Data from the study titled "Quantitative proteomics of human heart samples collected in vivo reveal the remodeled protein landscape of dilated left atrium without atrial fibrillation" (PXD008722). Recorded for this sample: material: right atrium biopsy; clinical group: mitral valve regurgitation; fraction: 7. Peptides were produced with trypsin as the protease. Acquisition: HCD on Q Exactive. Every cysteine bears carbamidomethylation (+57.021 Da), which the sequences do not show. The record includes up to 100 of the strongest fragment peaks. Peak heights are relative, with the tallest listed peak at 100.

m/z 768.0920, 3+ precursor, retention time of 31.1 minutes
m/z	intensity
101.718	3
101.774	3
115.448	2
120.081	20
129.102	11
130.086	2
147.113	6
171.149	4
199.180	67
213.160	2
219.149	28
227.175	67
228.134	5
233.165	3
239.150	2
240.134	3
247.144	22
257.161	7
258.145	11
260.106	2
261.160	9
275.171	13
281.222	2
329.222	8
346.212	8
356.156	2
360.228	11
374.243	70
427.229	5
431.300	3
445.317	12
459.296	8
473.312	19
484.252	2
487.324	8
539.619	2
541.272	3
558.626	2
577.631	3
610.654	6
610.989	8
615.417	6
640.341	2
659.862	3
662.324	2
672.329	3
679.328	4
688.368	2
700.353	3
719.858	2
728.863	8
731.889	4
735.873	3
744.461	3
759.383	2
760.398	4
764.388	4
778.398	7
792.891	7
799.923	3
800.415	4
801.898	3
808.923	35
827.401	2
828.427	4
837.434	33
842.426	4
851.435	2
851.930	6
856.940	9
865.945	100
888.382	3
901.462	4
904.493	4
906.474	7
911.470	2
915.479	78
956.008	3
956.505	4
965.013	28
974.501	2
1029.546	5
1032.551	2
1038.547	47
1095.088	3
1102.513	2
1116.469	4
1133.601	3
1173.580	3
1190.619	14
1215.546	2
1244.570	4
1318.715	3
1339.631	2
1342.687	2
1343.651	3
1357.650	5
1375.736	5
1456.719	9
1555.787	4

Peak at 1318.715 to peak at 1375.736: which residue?
With a residue mass of 57.021, glycine (G) matches the gap of 57.021.

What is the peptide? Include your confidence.
1) IIFVVGGPGSGKGTQCEKIVQK - very strong, 99%

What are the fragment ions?
* 865.945 = y17^2+
* 915.479 = y18^2+
* 374.243 = b3
* 199.180 = a2
* 227.175 = b2
* 1038.547 = y20^2+
* 808.923 = y15^2+
* 837.434 = y16^2+
* 965.013 = b19^2+
* 219.149 = FV-28 internal
* 247.144 = FV internal
* 120.081 = immonium F
* 473.312 = b4
* 1190.619 = y10
* 275.171 = y2
* 445.317 = a4
* 360.228 = IFV internal
* 129.102 = y1-18
* 258.145 = y2-17
* 856.940 = y17-18^2+
* 261.160 = IF internal
* 459.296 = IFVV internal
* 487.324 = y4
* 346.212 = FVV internal
* 906.474 = y18-18^2+
* 257.161 = y2-18
* 147.113 = y1
* 615.417 = y5
* 427.229 = PGSGK internal
* 228.134 = VQ internal
* 1375.736 = y12
* 1029.546 = y20-18^2+
* 828.427 = y16-18^2+
* 904.493 = y7
* 956.505 = b19-17^2+
* 800.415 = y15-17^2+
* 731.889 = y13^2+
* 760.398 = y14^2+
* 1133.601 = y9
* 799.923 = y15-18^2+
* 1095.088 = y21^2+
* 744.461 = y6
* 233.165 = IF-28 internal
* 1318.715 = y11
* 659.862 = y11^2+
* 956.008 = b19-18^2+
* 688.368 = y12^2+
* 130.086 = y1-17
* 1032.551 = y8
* 213.160 = IV internal
* 484.252 = PGSGKG internal

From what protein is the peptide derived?
Adenylate kinase isoenzyme 1 (AK1, P00568), residues 10 to 31.

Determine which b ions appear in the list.
b2, b3, b4 and b19.

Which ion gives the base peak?
m/z 865.945 corresponds to y17^2+, i.e. the last 17 residues (GGPGSGKGTQCEKIVQK), charge 2+.

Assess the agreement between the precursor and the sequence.
The deviation from the calculated m/z of 768.0911 is +1.2 ppm.